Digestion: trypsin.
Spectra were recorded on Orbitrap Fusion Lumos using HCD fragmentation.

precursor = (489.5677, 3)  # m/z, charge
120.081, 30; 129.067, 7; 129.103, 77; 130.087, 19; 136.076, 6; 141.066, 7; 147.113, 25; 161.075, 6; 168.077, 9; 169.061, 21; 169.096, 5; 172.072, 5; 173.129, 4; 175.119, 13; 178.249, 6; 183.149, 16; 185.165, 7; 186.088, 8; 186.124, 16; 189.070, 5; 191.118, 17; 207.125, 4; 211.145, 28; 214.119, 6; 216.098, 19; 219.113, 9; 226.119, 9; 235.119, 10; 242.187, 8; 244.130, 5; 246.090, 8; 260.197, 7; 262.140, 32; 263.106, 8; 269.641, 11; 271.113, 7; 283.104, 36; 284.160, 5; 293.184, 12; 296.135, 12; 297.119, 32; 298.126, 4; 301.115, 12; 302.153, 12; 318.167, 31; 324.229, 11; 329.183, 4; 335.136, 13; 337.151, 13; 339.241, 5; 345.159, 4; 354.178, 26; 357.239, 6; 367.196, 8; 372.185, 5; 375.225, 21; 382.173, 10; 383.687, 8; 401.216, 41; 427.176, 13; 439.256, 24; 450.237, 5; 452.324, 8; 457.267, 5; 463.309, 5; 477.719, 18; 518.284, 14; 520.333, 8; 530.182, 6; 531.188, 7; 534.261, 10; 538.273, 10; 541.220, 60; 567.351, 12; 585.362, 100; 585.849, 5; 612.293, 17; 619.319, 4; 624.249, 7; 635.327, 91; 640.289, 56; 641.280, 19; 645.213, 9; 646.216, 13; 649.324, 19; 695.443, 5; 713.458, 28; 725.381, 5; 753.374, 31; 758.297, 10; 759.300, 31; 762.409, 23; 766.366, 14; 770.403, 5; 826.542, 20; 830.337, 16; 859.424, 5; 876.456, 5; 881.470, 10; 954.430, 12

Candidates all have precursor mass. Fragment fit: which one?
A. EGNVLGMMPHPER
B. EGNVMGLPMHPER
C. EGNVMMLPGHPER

Option A, EGNVLGMMPHPER. The b and y ion matches total 12 for A, 8 for B and 6 for C.

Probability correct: 99%
Marked peaks:
169.061  b2-H2O
175.119  y1
269.641  y4++
283.104  b3-H2O
301.115  b3
302.153  internal LGM
318.167  y5++
382.173  b4-H2O
383.687  y6++
401.216  y3
477.719  y8++
534.261  y9++
538.273  y4
635.327  y5
766.366  y6
954.430  y8
Probable co-eluting peptide: TNLMEELK, charge 2, m/z 489.25; its peaks: y1 147.113, b2 216.098, y2 260.197, b3 329.183, y4 518.284, y5 649.324, y6 762.409, y7 876.456